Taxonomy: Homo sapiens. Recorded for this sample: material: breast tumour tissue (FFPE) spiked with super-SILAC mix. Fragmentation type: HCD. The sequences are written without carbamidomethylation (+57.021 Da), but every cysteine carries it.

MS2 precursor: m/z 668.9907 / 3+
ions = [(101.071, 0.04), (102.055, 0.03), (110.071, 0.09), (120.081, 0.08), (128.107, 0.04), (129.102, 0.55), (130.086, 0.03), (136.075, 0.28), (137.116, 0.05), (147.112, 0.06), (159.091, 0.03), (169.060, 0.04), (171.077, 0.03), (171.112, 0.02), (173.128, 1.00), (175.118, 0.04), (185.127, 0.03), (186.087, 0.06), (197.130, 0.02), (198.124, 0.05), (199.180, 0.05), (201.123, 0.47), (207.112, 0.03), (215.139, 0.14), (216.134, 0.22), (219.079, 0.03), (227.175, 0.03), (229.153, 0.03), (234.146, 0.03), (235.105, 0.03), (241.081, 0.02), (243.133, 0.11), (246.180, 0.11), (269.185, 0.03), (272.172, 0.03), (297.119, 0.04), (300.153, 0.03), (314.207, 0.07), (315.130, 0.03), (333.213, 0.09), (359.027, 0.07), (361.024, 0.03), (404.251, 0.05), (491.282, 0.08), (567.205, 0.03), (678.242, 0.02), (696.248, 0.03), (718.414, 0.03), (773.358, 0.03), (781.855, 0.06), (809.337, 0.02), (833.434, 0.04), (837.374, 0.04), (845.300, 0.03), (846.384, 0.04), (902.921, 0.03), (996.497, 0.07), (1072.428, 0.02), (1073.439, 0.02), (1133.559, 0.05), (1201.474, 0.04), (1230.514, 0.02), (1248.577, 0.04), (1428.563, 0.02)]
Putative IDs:
  SLLEGQEDHYN(+0.98)NLSASKV: 90%
  SLLEGQEDHYNN(+0.98)LSASKV: 10%
Too few site-determining ions to place the modification firmly.
Formula: C85H133N23O33; Bond coverage: 12 of 17; From protein: Keratin, type I cytoskeletal 19 (KRT19, P08727); Taxon: Homo sapiens; Observed mass: 2003.950 Da; Order not fixed by the main ion series: S1-L2, G5-E7, N12-L13, K17-V18
What each peak is under the best match:
  101.071 immonium Q
  102.055 immonium E
  110.071 immonium H
  136.075 immonium Y
  173.128 a2
  186.087 internal GQ
  198.124 internal SK-18
  199.180 internal LL-28
  201.123 b2
  215.139 internal LE-28
  216.134 internal SK
  227.175 internal LL
  229.153 y2-17
  243.133 internal LE
  246.180 y2
  297.119 internal EGQ-18
  300.153 internal LEG
  314.207 b3
  315.130 internal EGQ
  333.213 y3
  404.251 y4
  491.282 y5
  718.414 y7
  781.855 y14^2+
  833.434 y8
  837.374 y15-18^2+
  846.384 y15^2+
  902.921 y16^2+
  996.497 y9
  1133.559 y10
  1248.577 y11